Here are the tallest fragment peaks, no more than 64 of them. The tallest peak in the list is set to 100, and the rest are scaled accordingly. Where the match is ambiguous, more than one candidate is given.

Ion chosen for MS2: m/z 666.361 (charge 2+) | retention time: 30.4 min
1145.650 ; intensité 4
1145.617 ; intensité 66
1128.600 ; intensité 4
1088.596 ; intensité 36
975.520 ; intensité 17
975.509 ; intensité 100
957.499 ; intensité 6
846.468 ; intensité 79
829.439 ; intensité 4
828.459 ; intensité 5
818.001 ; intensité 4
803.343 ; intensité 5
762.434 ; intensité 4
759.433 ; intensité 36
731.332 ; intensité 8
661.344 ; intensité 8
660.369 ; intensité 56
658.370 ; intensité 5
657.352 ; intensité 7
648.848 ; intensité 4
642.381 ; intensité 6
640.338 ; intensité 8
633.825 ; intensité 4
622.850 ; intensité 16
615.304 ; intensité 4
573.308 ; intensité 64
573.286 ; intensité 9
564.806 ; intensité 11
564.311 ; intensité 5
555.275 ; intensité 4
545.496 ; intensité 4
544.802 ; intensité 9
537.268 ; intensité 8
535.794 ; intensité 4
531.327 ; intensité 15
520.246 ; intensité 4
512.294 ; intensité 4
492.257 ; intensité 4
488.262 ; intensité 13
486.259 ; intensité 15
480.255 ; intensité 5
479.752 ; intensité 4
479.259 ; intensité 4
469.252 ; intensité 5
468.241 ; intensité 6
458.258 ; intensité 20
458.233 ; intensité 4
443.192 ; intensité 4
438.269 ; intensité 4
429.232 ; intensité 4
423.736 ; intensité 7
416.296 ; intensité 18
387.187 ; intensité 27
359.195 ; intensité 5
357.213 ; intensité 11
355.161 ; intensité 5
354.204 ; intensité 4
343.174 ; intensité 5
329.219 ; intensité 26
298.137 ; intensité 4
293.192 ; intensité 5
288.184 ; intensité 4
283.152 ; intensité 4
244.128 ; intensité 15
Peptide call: SVGLESVEDLKR [99%]
Chemical formula: C56H98N16O21; Theoretical neutral mass: 1330.7092 Da; Share of listed intensity explained: 82%; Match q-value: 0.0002; Precursor neutral mass: 1330.707 Da; Cleavage: one end was not made by the enzyme; Order taken from the database: L10-R12
Peaks accounted for:
975.509  y8
846.468  y7
1145.617  y10
573.308  y10++
660.369  y5
1088.596  y9
759.433  y6
387.187  int GLES
329.219  a4
458.258  a5
416.296  y3
622.850  y11++
531.327  y4
244.128  b3
486.259  b5
488.262  y8++
357.213  b4
564.806  y10-NH3++
573.286  b6
544.802  y9++
423.736  y7++
657.352  parent-H2O++
468.241  b5-H2O
957.499  y8-H2O
828.459  y7-H2O
564.311  y10-H2O++
829.439  y7-NH3
479.259  y8-H2O++
429.232  int LESV
535.794  y9-H2O++
555.275  b6-H2O
1128.600  y10-NH3
479.752  y8-NH3++

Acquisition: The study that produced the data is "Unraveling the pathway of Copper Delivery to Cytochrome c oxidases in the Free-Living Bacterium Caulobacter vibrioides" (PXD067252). Sampled organism(s): Caulobacter vibrioides NA1000. Sample details: strain: NA1000; material: whole cells. The digestion used trypsin. Which instrument? timsTOF Pro.